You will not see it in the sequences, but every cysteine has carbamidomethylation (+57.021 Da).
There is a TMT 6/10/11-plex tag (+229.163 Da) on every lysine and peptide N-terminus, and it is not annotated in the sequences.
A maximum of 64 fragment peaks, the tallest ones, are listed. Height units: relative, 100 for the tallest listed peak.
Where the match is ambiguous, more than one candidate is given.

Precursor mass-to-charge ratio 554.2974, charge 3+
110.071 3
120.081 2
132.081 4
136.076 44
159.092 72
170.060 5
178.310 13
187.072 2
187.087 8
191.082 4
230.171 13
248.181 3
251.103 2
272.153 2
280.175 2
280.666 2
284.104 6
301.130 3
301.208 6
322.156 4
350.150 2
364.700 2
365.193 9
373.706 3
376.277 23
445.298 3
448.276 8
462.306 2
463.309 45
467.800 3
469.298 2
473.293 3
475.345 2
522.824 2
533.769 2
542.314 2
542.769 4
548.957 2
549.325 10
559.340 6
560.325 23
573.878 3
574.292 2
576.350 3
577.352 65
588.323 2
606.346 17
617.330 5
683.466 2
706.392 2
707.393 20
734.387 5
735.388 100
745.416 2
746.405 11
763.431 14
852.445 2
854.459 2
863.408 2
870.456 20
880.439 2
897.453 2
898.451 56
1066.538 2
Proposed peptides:
1. AFTGEYWNSK | very high, 99%
Mods: only the fixed ones
Monoisotopic mass: 1659.8663 Da
Error: +2.5 ppm
Explained intensity: 83%
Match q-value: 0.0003
Precursor neutral mass: 1659.870 Da
Stretches of unproven order: none
Peak assignments:
ion	m/z
imm F	120.081
imm Y	136.076
imm W	159.092
internal-GE	187.072
cleaved tag	230.171
y3-H2O²⁺	280.175
y3-NH3²⁺	280.666
internal-WN	301.130
b1	301.208
internal-YW-CO	322.156
internal-YW	350.150
y4-NH3²⁺	373.706
y1	376.277
y2-H2O	445.298
b2	448.276
y2	463.309
b3	549.325
y3-H2O	559.340
y3-NH3	560.325
y3	577.352
b4	606.346
a5	707.393
b5	735.388
y4-H2O	745.416
y4-NH3	746.405
y4	763.431
a6	870.456
b6-H2O	880.439
b6	898.451

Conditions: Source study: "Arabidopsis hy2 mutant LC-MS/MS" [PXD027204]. The analysed material came from Arabidopsis thaliana. The sample was digested using trypsin. How were the spectra acquired? On Orbitrap Fusion Lumos, using HCD.